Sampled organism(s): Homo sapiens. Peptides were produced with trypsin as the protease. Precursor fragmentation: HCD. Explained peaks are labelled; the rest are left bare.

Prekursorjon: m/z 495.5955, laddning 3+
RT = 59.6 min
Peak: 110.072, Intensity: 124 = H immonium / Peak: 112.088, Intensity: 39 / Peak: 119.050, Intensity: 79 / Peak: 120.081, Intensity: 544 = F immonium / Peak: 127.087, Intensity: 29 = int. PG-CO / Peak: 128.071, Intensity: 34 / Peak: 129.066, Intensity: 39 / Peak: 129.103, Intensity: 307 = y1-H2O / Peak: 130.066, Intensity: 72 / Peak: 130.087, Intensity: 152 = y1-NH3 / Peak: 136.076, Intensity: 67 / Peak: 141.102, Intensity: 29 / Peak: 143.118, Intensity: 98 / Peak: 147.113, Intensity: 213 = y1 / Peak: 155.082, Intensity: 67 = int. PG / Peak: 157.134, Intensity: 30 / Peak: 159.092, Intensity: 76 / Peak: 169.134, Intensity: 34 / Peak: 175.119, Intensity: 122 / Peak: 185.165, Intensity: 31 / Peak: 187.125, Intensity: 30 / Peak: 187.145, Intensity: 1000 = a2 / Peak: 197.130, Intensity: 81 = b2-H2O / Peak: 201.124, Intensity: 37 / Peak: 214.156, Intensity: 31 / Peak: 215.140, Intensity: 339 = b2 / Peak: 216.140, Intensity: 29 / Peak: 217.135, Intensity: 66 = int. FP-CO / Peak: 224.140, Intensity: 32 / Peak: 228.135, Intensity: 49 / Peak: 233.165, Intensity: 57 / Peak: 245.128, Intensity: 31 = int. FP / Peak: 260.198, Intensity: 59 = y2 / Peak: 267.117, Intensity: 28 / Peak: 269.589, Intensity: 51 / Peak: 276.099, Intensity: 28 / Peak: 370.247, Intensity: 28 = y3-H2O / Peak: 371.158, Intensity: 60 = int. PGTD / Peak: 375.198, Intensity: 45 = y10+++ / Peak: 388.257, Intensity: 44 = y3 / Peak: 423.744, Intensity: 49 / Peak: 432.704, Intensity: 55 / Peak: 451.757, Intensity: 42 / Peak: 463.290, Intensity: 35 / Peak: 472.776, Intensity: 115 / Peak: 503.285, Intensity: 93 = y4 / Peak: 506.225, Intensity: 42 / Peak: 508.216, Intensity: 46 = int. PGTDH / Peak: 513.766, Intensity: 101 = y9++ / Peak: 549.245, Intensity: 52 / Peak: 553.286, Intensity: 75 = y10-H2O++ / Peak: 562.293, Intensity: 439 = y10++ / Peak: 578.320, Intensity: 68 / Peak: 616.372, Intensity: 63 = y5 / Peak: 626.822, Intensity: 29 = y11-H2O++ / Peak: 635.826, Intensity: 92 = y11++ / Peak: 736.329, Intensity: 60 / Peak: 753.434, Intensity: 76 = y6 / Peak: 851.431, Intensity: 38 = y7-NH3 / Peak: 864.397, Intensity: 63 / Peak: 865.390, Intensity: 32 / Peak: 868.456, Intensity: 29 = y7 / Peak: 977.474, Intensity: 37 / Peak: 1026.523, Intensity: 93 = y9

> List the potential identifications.
TLFPGTDHIDQLK
Assignment confidence: very strong, 99%